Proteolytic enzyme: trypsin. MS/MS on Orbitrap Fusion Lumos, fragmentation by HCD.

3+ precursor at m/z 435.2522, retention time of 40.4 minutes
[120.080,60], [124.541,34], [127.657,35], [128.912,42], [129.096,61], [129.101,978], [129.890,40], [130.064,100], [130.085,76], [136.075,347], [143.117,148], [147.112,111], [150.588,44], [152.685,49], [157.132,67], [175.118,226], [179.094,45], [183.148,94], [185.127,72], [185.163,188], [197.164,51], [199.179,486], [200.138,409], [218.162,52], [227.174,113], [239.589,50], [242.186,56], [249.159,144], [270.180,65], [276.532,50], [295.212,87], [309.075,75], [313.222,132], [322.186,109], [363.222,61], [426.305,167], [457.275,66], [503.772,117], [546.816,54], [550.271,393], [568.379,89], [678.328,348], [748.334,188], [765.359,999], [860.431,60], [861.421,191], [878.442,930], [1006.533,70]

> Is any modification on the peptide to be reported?
No modification to report.

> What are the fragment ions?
{"imm. F": 120.080, "int. LA-28": 157.132, "y1": 175.118, "int. LA": 185.127, "a2": 199.179, "int. AK": 200.138, "b2": 227.174, "int. KL": 242.186, "int. LAK": 313.222, "y2": 322.186, "b4": 426.305, "y9^2+": 503.772, "y4": 550.271, "y6": 678.328, "y7-17": 748.334, "y7": 765.359, "y8-18": 860.431, "y8-17": 861.421, "y8": 878.442, "y9": 1006.533}

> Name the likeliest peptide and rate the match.
LLAKLSGANNFR (prob. 0.99)

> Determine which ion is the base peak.
The peak at m/z 765.359 is the ion y7, which here means the last 7 residues (SGANNFR), charge 1+.